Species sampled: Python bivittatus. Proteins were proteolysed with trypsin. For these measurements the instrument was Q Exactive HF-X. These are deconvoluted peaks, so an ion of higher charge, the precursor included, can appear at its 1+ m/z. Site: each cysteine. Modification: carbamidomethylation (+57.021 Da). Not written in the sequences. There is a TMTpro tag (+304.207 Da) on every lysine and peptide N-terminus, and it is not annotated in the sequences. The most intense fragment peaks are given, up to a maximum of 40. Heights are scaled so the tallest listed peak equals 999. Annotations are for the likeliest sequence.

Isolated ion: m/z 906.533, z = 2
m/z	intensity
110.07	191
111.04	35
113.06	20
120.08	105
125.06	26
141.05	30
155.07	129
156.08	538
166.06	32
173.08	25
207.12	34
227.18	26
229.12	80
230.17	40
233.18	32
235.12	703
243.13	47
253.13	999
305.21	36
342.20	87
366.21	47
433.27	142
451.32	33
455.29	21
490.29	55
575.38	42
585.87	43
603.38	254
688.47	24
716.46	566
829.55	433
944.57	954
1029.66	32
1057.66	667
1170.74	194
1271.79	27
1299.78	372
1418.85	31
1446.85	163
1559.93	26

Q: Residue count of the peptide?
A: The peptide is 13 residues long.

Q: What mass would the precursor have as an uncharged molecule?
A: That works out to 1811.051 Da: (m/z − 1.00728) × 2.

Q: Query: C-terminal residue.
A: That is histidine (H).

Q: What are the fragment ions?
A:
- 253.13: y2
- 944.57: b6
- 235.12: y2-18
- 1057.66: b7
- 716.46: b4
- 156.08: y1
- 829.55: b5
- 1299.78: b9
- 603.38: b3
- 1170.74: b8
- 110.07: immonium H
- 1446.85: b10
- 433.27: b1
- 120.08: immonium F
- 342.20: int(LID)
- 229.12: int(ID)
- 490.29: b2
- 243.13: int(IE)
- 366.21: y3
- 575.38: a3
- 305.21: cleaved tag
- 1029.66: a7
- 1418.85: a10
- 1271.79: a9
- 227.18: int(LL)
- 1559.93: b11
- 688.47: a4
- 455.29: int(LLID)

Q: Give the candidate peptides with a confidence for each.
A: QGLLIDLIEFLPH (99%)